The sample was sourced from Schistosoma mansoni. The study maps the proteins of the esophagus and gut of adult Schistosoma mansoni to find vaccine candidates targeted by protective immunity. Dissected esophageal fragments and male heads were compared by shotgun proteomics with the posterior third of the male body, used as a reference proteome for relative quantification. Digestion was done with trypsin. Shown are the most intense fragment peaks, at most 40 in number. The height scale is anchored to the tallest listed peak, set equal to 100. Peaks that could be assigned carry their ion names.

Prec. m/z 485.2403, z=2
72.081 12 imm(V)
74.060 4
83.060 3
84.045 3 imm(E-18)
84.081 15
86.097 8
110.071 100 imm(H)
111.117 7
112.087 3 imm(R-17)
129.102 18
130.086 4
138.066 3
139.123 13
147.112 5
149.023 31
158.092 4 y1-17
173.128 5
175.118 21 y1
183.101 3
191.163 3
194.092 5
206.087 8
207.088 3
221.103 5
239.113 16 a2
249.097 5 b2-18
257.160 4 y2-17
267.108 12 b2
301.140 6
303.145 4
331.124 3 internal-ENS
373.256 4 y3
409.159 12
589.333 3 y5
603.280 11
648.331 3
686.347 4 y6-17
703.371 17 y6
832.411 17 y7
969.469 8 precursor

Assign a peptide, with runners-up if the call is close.
#1 HENSEVVR (confidence 0.99)

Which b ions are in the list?
b2.

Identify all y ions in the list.
y1, y3, y5, y6 and y7.